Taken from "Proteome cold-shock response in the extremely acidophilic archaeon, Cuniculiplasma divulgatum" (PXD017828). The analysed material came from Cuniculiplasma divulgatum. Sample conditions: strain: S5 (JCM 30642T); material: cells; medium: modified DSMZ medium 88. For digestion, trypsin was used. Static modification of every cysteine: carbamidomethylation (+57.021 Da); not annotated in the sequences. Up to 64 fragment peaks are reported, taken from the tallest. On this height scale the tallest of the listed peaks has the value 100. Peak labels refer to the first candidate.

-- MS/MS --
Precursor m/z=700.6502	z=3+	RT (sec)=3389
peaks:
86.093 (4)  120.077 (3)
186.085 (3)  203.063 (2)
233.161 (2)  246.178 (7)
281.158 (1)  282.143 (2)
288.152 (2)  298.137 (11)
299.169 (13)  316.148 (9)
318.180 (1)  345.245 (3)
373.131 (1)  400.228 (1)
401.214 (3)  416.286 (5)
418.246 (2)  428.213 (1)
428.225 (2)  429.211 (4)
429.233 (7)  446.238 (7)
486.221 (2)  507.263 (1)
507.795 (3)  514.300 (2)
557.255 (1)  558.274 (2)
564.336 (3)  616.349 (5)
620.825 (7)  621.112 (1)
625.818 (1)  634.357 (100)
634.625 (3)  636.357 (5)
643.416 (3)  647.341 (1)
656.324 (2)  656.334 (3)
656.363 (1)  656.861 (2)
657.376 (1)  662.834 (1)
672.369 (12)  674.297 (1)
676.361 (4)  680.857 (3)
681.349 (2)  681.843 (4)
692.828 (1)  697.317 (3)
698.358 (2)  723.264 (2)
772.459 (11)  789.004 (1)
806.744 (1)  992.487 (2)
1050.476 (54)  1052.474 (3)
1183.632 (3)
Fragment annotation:
1050.476	parent^2
Peptide: MDVTNSSMYDGPTGLGEAVR
Assignment confidence: 0.60